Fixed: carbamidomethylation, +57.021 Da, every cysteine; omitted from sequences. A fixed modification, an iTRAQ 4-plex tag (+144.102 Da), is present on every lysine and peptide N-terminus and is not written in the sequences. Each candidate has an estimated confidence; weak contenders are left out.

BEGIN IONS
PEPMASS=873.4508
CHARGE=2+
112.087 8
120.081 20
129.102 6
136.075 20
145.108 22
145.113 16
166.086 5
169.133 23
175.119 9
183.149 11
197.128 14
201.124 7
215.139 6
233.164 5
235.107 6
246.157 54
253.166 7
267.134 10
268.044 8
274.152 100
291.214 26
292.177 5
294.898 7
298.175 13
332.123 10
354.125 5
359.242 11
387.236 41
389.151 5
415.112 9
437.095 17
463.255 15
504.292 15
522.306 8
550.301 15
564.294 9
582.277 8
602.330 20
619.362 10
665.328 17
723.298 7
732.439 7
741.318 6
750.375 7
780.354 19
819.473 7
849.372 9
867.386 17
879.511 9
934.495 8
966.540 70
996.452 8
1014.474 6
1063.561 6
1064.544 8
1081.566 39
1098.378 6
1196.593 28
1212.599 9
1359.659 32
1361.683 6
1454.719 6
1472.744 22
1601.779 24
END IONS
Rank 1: EIYDDSFIRPVTF
Confidence: 0.99
Calculated monoisotopic mass: 1744.8794 Da | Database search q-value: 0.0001 | Protein's organism: Mus musculus | Neutral mass: 1744.887 Da | Termini: one end was not made by the enzyme
Peak assignments: 166.086 [y1], 267.134 [y2], 463.255 [y4], 619.362 [y5], 732.439 [y6], 879.511 [y7], 966.540 [y8], 1081.566 [y9], 1196.593 [y10], 1359.659 [y11], 1472.744 [y12], 274.152 [b1], 387.236 [b2], 550.301 [b3], 665.328 [b4], 780.354 [b5], 867.386 [b6], 602.330 [y5-17], 1063.561 [y9-18], 1064.544 [y9-17], 1454.719 [y12-18], 849.372 [b6-18], 996.452 [b7-18], 246.157 [a1], 359.242 [a2], 522.306 [a3], 169.133 [internal PV-28], 197.128 [internal PV], 201.124 [internal VT], 235.107 [internal SF], 298.175 [internal PVT], 504.292 [internal SFIR], 112.087 [imm. R-17], 120.081 [imm. F], 136.075 [imm. Y], 145.108 [whole tag]

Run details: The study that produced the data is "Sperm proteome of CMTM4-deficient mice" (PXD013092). The sample originates from Mus musculus. Sample details: material: sperm; itraq mix: Cmtm4 knockout and wild type. Digestion: trypsin. The instrument in this experiment was Q Exactive.